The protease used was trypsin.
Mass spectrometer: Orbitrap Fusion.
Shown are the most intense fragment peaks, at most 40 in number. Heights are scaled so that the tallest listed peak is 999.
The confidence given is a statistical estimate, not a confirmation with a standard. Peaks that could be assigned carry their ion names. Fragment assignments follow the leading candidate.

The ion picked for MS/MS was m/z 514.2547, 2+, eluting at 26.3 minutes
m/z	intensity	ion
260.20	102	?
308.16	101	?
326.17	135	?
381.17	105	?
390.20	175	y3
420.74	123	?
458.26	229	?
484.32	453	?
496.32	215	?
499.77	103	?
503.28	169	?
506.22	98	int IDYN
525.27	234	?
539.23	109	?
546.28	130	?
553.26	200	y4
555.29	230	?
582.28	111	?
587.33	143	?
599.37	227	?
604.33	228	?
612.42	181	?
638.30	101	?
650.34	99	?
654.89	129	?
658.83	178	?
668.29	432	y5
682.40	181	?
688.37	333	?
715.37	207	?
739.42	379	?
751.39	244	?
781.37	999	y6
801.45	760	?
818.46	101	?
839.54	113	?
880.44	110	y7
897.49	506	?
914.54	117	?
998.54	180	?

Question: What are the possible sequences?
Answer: FVIDYNEK
Match probability: 99%
Competing matches: -
Probably co-isolated: QLTAETGTGWHVIK [z=3] - 260.20 = y2, 496.32 = y4, 682.40 = y5, 739.42 = y6, 897.49 = y8, 998.54 = y9